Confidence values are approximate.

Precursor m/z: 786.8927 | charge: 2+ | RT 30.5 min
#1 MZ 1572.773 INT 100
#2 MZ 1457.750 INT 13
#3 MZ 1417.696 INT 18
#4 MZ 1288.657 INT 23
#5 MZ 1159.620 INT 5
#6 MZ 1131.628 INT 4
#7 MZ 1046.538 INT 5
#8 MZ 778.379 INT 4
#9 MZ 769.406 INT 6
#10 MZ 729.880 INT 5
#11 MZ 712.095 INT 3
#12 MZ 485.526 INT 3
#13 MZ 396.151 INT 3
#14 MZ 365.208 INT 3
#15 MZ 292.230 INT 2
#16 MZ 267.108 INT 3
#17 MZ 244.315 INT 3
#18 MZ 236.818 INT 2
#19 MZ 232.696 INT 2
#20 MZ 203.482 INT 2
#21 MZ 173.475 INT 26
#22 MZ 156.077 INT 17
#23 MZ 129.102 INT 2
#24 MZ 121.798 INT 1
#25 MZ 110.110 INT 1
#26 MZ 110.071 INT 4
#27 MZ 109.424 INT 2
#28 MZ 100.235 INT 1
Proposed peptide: DGKGARYNLAIEEH
Certainty: 90%
Competing matches: none
Modified residues: none; Elemental formula: C67H105N21O23; Bond coverage: 5 of 13; Protein match: Cathepsin Z (CTSZ, Q9UBR2); Species: Homo sapiens; Observed mass: 1571.771 Da
Peak labels:
#1 MZ 1572.773 INT 100 <precursor>
#2 MZ 1457.750 INT 13 <y(13)>
#3 MZ 1417.696 INT 18 <b(13)>
#4 MZ 1288.657 INT 23 <b(12)>
#5 MZ 1159.620 INT 5 <b(11)>
#6 MZ 1131.628 INT 4 <a(11)>
#7 MZ 1046.538 INT 5 <b(10)>
#8 MZ 778.379 INT 4 <precursor-NH3²⁺>
#9 MZ 769.406 INT 6 <?>
#10 MZ 729.880 INT 5 <?>
#11 MZ 712.095 INT 3 <?>
#12 MZ 485.526 INT 3 <?>
#13 MZ 396.151 INT 3 <y(3)-H2O>
#14 MZ 365.208 INT 3 <?>
#15 MZ 292.230 INT 2 <?>
#16 MZ 267.108 INT 3 <y(2)-H2O>
#17 MZ 244.315 INT 3 <?>
#18 MZ 236.818 INT 2 <?>
#19 MZ 232.696 INT 2 <?>
#20 MZ 203.482 INT 2 <?>
#21 MZ 173.475 INT 26 <?>
#22 MZ 156.077 INT 17 <y(1)>
#23 MZ 129.102 INT 2 <?>
#24 MZ 121.798 INT 1 <?>
#25 MZ 110.110 INT 1 <?>
#26 MZ 110.071 INT 4 <imm(H)>
#27 MZ 109.424 INT 2 <?>
#28 MZ 100.235 INT 1 <?>

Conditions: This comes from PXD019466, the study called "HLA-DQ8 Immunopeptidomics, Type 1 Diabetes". Taxonomy: Homo sapiens. Conditions of this sample: material: B lymphoblastoid cells (EBV-transformed), HLA-DQ8 immunopurified peptides; extract: anti-HLA-DQ immunoaffinity, acid elution. Enzyme: none (no digestion step). MS/MS acquired on Orbitrap Fusion.